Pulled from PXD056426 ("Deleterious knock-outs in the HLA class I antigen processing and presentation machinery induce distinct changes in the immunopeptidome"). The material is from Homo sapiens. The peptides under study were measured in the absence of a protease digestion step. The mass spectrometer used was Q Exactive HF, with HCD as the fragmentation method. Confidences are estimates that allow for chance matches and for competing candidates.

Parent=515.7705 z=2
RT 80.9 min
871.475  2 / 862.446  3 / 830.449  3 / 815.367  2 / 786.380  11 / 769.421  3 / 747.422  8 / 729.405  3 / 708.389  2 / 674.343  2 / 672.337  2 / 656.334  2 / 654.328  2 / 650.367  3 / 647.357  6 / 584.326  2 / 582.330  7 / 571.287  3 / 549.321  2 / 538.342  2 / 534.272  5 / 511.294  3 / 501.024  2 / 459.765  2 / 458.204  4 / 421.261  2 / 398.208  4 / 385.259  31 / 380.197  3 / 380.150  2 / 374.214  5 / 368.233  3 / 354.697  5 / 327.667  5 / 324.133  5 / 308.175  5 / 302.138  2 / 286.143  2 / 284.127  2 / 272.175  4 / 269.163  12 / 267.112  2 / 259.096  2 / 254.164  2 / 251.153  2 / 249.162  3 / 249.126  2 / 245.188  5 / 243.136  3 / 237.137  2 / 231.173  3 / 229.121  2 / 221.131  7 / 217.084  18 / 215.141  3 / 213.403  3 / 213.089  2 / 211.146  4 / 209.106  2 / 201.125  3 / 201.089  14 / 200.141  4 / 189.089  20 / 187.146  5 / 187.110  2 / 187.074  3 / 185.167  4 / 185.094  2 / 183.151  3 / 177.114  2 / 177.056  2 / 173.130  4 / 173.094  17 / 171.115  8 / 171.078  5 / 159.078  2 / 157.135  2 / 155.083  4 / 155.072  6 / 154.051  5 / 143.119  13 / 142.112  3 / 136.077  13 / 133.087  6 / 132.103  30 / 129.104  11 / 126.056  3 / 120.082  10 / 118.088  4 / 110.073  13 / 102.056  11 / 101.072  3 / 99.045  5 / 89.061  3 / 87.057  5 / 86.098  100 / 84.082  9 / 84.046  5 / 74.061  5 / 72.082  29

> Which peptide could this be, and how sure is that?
{"AETFALEHL": "almost certain, 99%"}

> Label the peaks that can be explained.
| m/z | ion |
|---|---|
| 132.103 | y1 +L |
| 269.163 | y2 +H |
| 398.208 | y3 +E |
| 511.294 | y4 +L |
| 582.330 | y5 +A |
| 729.405 | y6 +F |
| 830.449 | y7 +T |
| 201.089 | b2 +AE |
| 302.138 | b3 +T |
| 251.153 | y2-H2O |
| 380.197 | y3-H2O |
| 284.127 | b3-H2O |
| 173.094 | a2 |
| 74.061 | immonium T |
| 84.046 | immonium E-H2O |
| 86.098 | immonium L/I |
| 102.056 | immonium E |
| 110.073 | immonium H |
| 120.082 | immonium F |

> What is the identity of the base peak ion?
mz=86.098; ion=immonium L/I; description=the immonium ion of leucine or isoleucine

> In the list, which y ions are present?
y1, y2, y3, y4, y5, y6 and y7.